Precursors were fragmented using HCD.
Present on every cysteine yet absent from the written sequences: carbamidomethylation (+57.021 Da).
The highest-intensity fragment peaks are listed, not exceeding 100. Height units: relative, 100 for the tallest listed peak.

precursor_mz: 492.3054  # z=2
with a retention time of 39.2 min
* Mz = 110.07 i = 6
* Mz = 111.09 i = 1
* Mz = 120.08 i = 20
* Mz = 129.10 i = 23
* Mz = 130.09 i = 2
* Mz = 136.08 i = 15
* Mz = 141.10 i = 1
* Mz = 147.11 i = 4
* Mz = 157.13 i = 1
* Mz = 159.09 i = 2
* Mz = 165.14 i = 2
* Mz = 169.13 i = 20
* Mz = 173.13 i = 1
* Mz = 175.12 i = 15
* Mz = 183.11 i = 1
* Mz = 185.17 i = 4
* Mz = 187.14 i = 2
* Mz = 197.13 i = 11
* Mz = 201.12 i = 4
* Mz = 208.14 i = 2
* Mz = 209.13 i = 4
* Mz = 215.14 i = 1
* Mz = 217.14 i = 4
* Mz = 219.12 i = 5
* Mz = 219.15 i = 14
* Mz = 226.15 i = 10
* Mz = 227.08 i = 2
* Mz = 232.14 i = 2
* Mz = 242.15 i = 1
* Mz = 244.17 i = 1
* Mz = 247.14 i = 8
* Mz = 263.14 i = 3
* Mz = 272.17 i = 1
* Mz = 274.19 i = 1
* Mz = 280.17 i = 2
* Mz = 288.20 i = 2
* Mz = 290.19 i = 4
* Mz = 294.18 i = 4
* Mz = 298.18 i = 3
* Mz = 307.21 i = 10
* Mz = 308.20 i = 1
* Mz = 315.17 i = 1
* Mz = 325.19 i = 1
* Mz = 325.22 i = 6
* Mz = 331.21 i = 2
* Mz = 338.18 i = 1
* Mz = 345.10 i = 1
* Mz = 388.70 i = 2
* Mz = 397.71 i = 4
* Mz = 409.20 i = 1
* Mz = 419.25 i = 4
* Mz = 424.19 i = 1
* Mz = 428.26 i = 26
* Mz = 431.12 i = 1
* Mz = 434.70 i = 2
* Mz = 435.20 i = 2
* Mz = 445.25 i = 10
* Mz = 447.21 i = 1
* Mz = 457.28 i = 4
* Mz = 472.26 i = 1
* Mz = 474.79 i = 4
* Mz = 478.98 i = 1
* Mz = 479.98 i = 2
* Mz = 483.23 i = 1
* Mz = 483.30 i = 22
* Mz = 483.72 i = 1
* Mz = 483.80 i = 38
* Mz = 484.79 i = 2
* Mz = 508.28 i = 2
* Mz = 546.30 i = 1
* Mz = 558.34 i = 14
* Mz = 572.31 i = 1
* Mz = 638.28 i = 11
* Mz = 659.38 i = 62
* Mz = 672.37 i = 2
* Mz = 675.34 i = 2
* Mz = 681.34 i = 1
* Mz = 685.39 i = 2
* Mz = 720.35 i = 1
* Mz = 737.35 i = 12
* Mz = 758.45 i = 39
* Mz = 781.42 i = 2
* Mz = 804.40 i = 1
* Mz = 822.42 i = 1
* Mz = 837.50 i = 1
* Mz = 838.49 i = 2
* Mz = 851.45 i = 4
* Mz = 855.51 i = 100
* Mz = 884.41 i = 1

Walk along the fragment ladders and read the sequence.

The neutral mass calculated from the precursor m/z 492.3054 and charge 2+ is 982.596 Da.

y ladder from the C-terminus, baseline water + proton = 19.018:
y1 175.12: +156.10 = R
y2 232.14: +57.02 = G
y3 331.21: +99.07 = V
y4 445.25: +114.04 = N
y5 558.34: +113.09 = L/I
y6 659.38: +101.04 = T
y7 758.45: +99.07 = V
y8 855.51: +97.06 = P
MH+ minus the last y ion: 128.09 = K

b ions in order from the N-terminus, measured from a proton (1.007):
b2 226.15: +225.14 = a gap (could be K + P, in either order)
b3 325.22: +99.07 = V

The matching sequence is KPVTINVGR, which has a calculated mass of 982.592 Da. The steps do not tell L from I, so the letters chosen there are not shown by the ladders.

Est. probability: 99%
Annotated peaks: 855.51 y8, 659.38 y6, 758.45 y7, 483.80 precursor-NH3^2, 428.26 y8^2, 483.30 precursor-H2O^2, 169.13 int. PV-CO, 175.12 y1, 558.34 y5, 197.13 int. PV, 445.25 y4, 307.21 b3-H2O, 226.15 b2, 325.22 b3, 419.25 y8-H2O^2, 209.13 b2-NH3, 201.12 int. VT, 298.18 int. PVT, 187.14 int. TI-CO, 838.49 y8-NH3, 208.14 b2-H2O, 280.17 int. PVT-H2O, 331.21 y3, 232.14 y2, 173.13 int. VT-CO, 215.14 int. TI, 183.11 int. VT-H2O, 308.20 b3-NH3, 837.50 y8-H2O